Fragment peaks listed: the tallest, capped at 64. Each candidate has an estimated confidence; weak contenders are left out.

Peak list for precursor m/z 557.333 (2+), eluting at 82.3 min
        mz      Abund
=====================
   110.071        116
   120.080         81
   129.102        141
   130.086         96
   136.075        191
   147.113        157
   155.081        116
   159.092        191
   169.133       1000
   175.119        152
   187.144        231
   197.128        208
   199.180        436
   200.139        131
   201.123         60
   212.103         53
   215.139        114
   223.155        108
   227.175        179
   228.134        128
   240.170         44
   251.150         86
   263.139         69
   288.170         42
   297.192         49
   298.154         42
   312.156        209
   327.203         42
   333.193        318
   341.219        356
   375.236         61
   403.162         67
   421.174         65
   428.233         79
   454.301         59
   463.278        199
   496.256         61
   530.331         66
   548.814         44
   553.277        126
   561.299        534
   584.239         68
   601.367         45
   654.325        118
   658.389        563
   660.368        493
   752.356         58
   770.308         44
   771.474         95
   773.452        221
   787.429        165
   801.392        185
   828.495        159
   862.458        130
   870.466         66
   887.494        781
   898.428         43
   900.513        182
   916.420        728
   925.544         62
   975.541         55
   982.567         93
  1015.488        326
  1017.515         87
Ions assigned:
* 175.119 = y1
* 199.180 = a2
* 227.175 = b2
* 327.203 = internal-NLV
* 341.219 = b3
* 375.236 = y3
* 454.301 = b4
* 561.299 = y5
* 660.368 = y6
* 773.452 = y7
* 870.466 = y8-NH3
* 887.494 = y8
* 982.567 = y9-H2O
First choice: LINLVGESLR (very high, 99%)
Modifications: none; Monoisotopic mass: 1112.6554 Da; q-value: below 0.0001; Protein match: Large proline-rich protein BAG6 (BAG6, P46379); Residues: 322-331; Species: Homo sapiens
Probable co-eluting peptide: PVDFTGYWK [z=2] - y1 147.113, b2 197.128, b3 312.156, y2 333.193, y3 496.256, y4 553.277, y5 654.325, y6 801.392, y7 916.420, y8 1015.488

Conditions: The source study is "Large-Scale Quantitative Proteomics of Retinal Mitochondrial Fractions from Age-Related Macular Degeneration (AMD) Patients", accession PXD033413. Derived from Homo sapiens. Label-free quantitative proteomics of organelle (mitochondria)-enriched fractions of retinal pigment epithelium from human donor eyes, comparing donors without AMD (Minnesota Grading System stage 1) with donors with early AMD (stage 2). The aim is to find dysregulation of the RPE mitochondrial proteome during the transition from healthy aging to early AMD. Sample details: material: retinal pigment epithelium, organelle-enriched fraction; clinical group: no AMD (Minnesota Grading System stage 1). Protein cleavage by trypsin. The instrument used was Orbitrap Fusion Lumos.